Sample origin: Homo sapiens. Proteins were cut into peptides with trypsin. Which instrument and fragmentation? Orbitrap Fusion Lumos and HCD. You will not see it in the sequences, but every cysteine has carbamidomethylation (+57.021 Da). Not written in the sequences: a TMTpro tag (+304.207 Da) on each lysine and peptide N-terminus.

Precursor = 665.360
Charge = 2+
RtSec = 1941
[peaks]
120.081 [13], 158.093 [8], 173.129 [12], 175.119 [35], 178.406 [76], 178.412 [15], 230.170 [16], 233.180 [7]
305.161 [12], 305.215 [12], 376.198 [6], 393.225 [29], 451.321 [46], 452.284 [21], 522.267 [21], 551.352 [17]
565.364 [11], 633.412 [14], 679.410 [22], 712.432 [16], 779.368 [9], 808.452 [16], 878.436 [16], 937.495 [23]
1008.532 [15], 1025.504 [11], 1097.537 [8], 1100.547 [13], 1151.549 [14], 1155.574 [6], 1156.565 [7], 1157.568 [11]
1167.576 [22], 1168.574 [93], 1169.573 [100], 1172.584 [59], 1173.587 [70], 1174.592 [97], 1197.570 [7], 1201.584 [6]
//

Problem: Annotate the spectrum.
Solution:
m/z 175.119: y1
m/z 393.225: y3
m/z 522.267: y4
m/z 779.368: y6
m/z 878.436: y7
m/z 452.284: b1
m/z 551.352: b2
m/z 679.410: b3
m/z 808.452: b4
m/z 937.495: b5
m/z 1008.532: b6
m/z 158.093: y1-NH3
m/z 305.161: y2-NH3
m/z 376.198: y3-NH3
m/z 120.081: immonium F
m/z 305.215: intact tag

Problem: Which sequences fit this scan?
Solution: FVQEEAFR [near certain]

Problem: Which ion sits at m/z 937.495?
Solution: What appears at m/z 937.495 is b5, namely the first 5 residues (FVQEE), charge 1+.

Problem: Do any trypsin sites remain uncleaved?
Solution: No, none.

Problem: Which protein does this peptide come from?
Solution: Centrosomal protein of 97 kDa (CEP97, Q8IW35), residues 619 to 626.

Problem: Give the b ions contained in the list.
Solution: b1, b2, b3, b4, b5 and b6.